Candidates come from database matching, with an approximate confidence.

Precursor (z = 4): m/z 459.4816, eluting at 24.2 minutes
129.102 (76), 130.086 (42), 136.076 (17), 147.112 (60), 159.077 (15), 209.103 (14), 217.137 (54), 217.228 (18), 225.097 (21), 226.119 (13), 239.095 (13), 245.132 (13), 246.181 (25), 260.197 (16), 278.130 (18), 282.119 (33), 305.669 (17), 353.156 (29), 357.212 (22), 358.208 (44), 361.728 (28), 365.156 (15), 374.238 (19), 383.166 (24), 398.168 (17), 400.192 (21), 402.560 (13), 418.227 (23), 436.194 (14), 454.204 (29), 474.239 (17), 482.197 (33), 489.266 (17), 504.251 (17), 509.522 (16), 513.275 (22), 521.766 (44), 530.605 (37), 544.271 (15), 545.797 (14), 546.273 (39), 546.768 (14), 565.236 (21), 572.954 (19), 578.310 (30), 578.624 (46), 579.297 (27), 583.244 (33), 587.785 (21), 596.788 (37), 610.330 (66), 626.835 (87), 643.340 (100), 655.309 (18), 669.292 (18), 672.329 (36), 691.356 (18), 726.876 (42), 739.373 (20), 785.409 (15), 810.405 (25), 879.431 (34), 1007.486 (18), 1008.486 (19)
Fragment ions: 147.112 is y1 | 246.181 is y2 | 374.238 is y3 | 489.266 is y4 | 643.340 is y6 | 521.766 is y10++ | 578.310 is y11++ | 626.835 is y12++ | 418.227 is y12+++ | 691.356 is y13++ | 726.876 is y14++ | 530.605 is y15+++ | 578.624 is y17+++ | 159.077 is b2 | 383.166 is b4 | 454.204 is b5 | 583.244 is b6 | 596.788 is b12++ | 129.102 is y1-H2O | 130.086 is y1-NH3 | 357.212 is y3-NH3 | 365.156 is b4-H2O | 436.194 is b5-H2O | 565.236 is b6-H2O | 587.785 is b12-H2O++ | 209.103 is HA internal | 225.097 is SH internal | 282.119 is GSH internal | 353.156 is GSHA internal | 398.168 is PGDQ internal | 400.192 is ARGD internal | 610.330 is PLARGD internal
Best hit: TGSHAEPLARGDPGDQVK (prob. 0.99)
Formula: C76H123N25O28
Precursor error: +0.2 ppm
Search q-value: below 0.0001
Species: Mus musculus
Neutral mass: 1833.897 Da
Residues whose order the peaks leave open: A9-D12, P13-G14
Probable second peptide in the scan: MLQADPNK, charge 2, m/z 458.73; its peaks: 245.132 is b2 | 358.208 is y3 | 544.271 is y5 | 672.329 is y6 | 785.409 is y7

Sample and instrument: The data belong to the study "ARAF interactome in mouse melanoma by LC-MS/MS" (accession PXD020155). The sample originates from Mus musculus. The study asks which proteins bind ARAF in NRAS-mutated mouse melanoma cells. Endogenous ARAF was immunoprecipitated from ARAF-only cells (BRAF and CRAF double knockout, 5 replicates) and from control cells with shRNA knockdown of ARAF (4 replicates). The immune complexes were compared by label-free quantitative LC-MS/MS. The protease used was trypsin. Spectra were acquired by HCD fragmentation; the instrument was Q Exactive HF-X.